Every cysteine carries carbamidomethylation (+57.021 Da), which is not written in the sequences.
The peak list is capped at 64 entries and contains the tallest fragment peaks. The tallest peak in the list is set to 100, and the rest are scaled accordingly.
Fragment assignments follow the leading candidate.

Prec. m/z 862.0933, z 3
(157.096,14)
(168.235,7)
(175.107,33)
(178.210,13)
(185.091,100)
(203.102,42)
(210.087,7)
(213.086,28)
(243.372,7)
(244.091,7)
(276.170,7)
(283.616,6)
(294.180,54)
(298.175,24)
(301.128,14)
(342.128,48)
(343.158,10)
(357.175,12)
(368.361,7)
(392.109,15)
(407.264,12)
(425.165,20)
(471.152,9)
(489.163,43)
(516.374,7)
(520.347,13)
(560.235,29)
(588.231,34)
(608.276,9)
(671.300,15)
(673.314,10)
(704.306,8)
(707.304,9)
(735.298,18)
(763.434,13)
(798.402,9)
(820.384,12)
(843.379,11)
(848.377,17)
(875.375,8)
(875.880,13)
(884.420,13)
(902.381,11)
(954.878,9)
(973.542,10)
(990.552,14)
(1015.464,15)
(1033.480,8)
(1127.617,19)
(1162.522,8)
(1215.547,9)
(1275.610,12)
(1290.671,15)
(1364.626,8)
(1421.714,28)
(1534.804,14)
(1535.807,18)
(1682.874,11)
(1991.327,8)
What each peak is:
a2: 175.11
b2-H2O: 185.09
b2: 203.10
y2-H2O: 276.17
y2: 294.18
b3-H2O: 298.18
int PDE: 342.13
int VNE: 343.16
int NEL: 357.18
int DEM(ox): 392.11
y3: 407.26
int PDEM(ox): 489.16
y4: 520.35
int PDEM(ox)V: 588.23
int PDEM(ox)VF: 735.30
y6: 763.43
y8: 990.55
y9: 1127.62
y10: 1290.67
y11: 1421.71
y12: 1534.80
y12+i: 1535.81
Peptide: TTLPDEM(ox)VFIMYHQVNELIFK (99%)
Mods: oxidation on M7 | Precursor mass error: -6.7 ppm | Explained intensity: 59% | Cleavages seen: 10 of 20 | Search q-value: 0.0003 | Protein: Tryptophan 2 3-dioxygenase (Vermilion)-like protein (Fjoh_0731, A5FM08) | Taxon: Flavobacterium johnsoniae | Residues whose order the peaks leave open: L3-F9, Q14-V15, N16-E17, F20-K21

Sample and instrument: Organism(s): Flavobacterium johnsoniae UW101. The sample: strain: UW101; material: soluble fraction; extract: SDS-PAGE gel bands, trypsin digest. Protein cleavage by trypsin. The mass spectrometer used for acquisition was Orbitrap Fusion Lumos.